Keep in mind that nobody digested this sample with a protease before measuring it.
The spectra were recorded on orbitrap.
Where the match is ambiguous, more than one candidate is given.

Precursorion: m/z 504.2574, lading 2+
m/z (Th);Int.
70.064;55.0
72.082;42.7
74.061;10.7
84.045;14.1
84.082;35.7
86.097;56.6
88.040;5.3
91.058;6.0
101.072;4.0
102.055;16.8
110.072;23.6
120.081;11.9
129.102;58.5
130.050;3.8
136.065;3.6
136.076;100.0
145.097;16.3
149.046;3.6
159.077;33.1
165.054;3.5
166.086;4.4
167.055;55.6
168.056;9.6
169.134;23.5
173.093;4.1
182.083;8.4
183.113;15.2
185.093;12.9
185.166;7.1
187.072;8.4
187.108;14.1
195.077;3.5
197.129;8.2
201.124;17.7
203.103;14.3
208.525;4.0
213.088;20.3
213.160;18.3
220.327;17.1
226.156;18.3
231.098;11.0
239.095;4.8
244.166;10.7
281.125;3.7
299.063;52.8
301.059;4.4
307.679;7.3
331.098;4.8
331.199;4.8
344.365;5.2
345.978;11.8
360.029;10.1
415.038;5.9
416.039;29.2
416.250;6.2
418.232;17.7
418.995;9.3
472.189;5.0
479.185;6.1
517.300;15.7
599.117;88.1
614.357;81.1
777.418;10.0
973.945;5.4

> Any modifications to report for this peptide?
No modifications to list.

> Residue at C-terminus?
Lysine, K.

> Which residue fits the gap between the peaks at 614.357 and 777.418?
They sit 163.061 apart, and that matches tyrosine (Y) (residue mass 163.063).

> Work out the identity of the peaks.
244.166 -> y2, 331.199 -> y3, 418.232 -> y4, 517.300 -> y5, 614.357 -> y6, 307.679 -> y6++, 777.418 -> y7, 231.098 -> b2, 129.102 -> y1-H2O, 226.156 -> y2-H2O, 213.088 -> b2-H2O, 102.055 -> a1, 203.103 -> a2, 70.064 -> imm(P), 72.082 -> imm(V), 74.061 -> imm(T), 84.045 -> imm(E-H2O), 84.082 -> imm(K-NH3), 136.076 -> imm(Y)

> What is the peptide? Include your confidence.
ETYPVSSPK
P(correct): 0.99
Competing matches: none close